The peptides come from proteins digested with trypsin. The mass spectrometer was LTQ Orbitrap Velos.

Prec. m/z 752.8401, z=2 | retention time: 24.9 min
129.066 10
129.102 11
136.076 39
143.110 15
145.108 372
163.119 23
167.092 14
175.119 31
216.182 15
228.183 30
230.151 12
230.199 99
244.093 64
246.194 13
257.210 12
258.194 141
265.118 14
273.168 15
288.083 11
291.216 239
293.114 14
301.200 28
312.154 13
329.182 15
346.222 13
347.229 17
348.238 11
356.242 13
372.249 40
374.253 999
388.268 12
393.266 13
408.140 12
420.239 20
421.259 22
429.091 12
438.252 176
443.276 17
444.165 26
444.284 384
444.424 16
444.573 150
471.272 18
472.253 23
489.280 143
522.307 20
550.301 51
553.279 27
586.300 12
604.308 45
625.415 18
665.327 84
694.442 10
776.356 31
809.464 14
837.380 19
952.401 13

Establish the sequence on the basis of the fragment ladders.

A neutral mass of 1503.666 Da follows from the precursor at m/z 752.8401 with charge 2+.

y series, reading in from the C-terminus, initial value water plus a proton (19.018):
y1 291.216: +272.198 = K(+144.10)
y2 438.252: +147.036 = M(+15.99)
y3 553.279: +115.027 = D
From the end of the y ladder to the whole peptide (MH+): 951.39 = unidentified residues

From the N-terminus, the b series, with one proton (1.007) as its origin:
b1 258.194: +257.187 = L/I with the terminal +144.10
b2 421.259: +163.065 = Y
b3 550.301: +129.042 = E
b4 665.327: +115.026 = D
b6 837.380: +172.053 = maybe D + G; order not shown
b7 952.401: +115.021 = D
Gap from the last b ion to MH+ - H2O: 534.26 = unidentified residues

Result: [iTRAQ4plex]-LYED(172.053 Da)DDM[Oxidation]K[iTRAQ4plex], incomplete where a mass is shown. Each L may be isoleucine.

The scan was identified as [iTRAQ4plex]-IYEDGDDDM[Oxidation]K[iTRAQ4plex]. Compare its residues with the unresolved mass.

172.053: GD, 172.048 by calculation
Calculated mass 1503.664 Da; observed 1503.666 Da.

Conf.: very strong
Fragment matches: 136.076 -> Y immonium, 145.108 -> tag ion, 230.199 -> a1, 258.194 -> b1, 288.083 -> internal DGD, 291.216 -> y1, 374.253 -> y2-CH4SO, 393.266 -> a2, 408.140 -> internal YED, 420.239 -> y2-H2O, 421.259 -> b2, 438.252 -> y2, 489.280 -> y3-CH4SO, 522.307 -> a3, 550.301 -> b3, 553.279 -> y3, 604.308 -> y4-CH4SO, 665.327 -> b4, 776.356 -> y6-CH4SO, 837.380 -> b6, 952.401 -> b7